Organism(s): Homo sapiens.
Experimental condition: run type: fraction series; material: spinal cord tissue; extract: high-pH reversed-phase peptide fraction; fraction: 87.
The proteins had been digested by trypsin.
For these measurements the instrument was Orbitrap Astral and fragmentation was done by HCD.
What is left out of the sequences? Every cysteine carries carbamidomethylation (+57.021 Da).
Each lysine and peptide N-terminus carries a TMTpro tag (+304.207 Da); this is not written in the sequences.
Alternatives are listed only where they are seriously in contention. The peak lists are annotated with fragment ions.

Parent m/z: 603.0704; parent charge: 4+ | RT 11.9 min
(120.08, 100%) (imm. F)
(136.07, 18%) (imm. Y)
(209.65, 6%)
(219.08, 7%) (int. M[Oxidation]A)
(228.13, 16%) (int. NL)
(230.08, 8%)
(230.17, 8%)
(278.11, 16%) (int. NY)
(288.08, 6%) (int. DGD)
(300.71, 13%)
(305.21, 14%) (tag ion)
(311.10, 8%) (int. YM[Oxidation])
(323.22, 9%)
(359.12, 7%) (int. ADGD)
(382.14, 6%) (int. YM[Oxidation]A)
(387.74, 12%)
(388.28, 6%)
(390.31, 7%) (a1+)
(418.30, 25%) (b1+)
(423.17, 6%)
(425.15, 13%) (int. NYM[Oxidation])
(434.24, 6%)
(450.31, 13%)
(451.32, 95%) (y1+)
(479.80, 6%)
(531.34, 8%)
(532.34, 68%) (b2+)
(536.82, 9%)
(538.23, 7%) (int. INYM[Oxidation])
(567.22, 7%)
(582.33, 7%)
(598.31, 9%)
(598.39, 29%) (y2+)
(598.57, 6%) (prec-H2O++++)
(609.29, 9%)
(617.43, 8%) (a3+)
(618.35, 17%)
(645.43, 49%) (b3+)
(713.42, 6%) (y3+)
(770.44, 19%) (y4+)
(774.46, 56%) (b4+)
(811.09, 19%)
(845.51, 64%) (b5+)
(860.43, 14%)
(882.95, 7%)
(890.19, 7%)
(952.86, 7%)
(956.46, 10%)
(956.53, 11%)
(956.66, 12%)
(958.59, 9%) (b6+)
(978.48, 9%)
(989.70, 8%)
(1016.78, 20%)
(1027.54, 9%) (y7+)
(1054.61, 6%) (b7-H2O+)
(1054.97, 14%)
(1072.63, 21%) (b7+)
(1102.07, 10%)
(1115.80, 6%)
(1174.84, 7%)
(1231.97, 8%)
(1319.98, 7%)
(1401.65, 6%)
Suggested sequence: LNLEAINYM[Oxidation]AADGDFK
Confidence: 0.99
Chemical formula: C95[13C]14H171N21[15N]4O33S; Calculated monoisotopic mass: 2408.2543 Da; Mass error: -0.7 ppm; Backbone bonds with an ion: 12 of 15; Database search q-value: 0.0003; Protein match: Galectin-1 (LGALS1, P09382); Protein's organism: Homo sapiens; Neutral mass: 2408.252 Da; Residues whose order the peaks leave open: Y8-M9, A10-D12